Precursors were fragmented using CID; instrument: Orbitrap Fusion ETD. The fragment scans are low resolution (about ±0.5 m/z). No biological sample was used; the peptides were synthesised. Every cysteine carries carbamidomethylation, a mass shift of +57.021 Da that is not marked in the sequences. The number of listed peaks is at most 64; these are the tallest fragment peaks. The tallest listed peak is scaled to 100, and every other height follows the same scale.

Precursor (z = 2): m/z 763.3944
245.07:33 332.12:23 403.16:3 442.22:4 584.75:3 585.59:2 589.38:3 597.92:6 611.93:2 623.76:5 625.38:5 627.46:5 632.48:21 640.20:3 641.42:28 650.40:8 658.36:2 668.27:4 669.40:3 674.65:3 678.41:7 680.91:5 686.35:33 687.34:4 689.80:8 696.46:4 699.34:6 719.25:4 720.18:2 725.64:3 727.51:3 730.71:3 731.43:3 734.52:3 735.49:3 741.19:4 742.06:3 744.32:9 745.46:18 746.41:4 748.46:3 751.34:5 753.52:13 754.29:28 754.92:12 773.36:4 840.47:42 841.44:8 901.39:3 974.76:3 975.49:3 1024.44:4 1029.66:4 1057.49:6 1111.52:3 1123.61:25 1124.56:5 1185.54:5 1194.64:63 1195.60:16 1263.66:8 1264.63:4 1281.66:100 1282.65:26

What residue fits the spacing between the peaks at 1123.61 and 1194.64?
A gap of 71.03 fits alanine (A), residue mass 71.04.

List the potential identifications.
GLGLQRQSPWASPE
Confidence in the match: 99%
Other contenders: none in contention

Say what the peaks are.
245.07 y(2)
332.12 y(3)
403.16 y(4)
589.38 y(5)
625.38 b(6)
632.48 b(12)-H2O²⁺
668.27 y(6)-H2O
678.41 y(12)²⁺
686.35 y(6)
687.34 y(6) 13C
735.49 b(7)-H2O
753.52 b(7)
754.29 p-H2O²⁺
773.36 y(7)
840.47 b(8)
841.44 b(8) 13C
901.39 y(8)
1057.49 y(9)
1123.61 b(10)
1124.56 b(10) 13C
1185.54 y(10)
1194.64 b(11)
1195.60 b(11) 13C
1263.66 b(12)-H2O
1281.66 b(12)
1282.65 b(12) 13C

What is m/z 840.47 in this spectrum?
m/z 840.47 = b(8); the first 8 residues (GLGLQRQS), charge 1+.

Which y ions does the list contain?
y2, y3, y4, y5, y6, y7, y8, y9, y10 and y12.

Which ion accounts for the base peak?
That's b(12) at m/z 1281.66, in other words the first 12 residues (GLGLQRQSPWAS), charge 1+.

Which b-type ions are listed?
b6, b7, b8, b10, b11 and b12.